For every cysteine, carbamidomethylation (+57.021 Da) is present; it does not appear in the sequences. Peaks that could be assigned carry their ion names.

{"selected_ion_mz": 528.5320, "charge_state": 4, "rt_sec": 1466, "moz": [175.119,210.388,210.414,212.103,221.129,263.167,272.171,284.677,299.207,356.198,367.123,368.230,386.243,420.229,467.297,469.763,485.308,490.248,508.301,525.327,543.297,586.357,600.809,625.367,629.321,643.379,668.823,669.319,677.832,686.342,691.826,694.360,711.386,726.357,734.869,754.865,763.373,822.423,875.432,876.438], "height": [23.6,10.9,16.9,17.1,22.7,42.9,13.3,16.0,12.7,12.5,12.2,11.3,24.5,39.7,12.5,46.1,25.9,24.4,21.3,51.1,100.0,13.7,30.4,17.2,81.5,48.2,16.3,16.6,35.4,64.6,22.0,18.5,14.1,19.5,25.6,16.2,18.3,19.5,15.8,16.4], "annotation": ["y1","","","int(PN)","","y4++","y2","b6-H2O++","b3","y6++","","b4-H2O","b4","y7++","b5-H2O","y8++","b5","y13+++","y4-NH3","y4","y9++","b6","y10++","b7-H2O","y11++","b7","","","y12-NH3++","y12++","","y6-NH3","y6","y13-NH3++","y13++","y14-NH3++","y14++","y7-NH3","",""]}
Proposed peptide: KAVSVTGPNGDFVQGEPRPR
Posterior probability: 99%
Precursor error: +3.3 ppm
Backbone bonds with an ion: 15 of 19
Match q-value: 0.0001
Protein match: Cold-shock DNA-binding domain-containing protein (TGGT1_320600, S7VSL4)
Taxon: Toxoplasma gondii
Precursor neutral mass: 2110.099 Da

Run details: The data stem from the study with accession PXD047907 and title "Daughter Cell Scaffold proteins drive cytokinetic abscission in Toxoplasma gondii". The sample was taken from Toxoplasma gondii GT1. Sample conditions: material: tachyzoites. Digestion enzyme: trypsin. Mass spectrometer used: Q Exactive.